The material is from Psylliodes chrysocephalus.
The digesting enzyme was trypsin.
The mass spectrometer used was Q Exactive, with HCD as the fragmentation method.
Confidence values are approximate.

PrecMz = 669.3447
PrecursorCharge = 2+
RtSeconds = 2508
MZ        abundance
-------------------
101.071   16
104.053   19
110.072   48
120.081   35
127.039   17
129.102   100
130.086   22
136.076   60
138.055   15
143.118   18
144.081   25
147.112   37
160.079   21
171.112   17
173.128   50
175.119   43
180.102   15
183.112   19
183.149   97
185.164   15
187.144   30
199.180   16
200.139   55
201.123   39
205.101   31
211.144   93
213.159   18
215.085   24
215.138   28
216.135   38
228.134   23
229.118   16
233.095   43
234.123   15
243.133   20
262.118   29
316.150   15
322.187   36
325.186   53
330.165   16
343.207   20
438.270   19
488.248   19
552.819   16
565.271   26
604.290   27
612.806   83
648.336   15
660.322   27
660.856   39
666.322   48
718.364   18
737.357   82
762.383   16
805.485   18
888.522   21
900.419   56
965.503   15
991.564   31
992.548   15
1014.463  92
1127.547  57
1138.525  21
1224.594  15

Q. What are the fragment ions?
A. 120.081 -> immonium F | 136.076 -> immonium Y | 175.119 -> y1 | 183.149 -> a2 | 200.139 -> internal-LN-CO | 211.144 -> b2 | 228.134 -> internal-LN | 322.187 -> y2 | 325.186 -> internal-PLN | 438.270 -> b4 | 488.248 -> internal-PLNY | 565.271 -> y5 | 604.290 -> y11-NH3(2+) | 612.806 -> y11(2+) | 666.322 -> y6 | 737.357 -> y7 | 900.419 -> y8 | 1014.463 -> y9 | 1127.547 -> y10 | 1224.594 -> y11

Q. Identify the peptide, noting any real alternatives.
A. LPLNYATGGEFR
Certainty: 0.99
Alternative assignments: n/a

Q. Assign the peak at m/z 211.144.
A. Ion b2 is the peak at m/z 211.144: the first 2 residues (LP), charge 1+.

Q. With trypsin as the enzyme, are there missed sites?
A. The peptide contains none.

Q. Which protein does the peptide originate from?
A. N-alpha-acetyltransferase 15, NatA auxiliary subunit (PSYICH_LOCUS7140, A0A9P0CUE7), residues 295 to 306.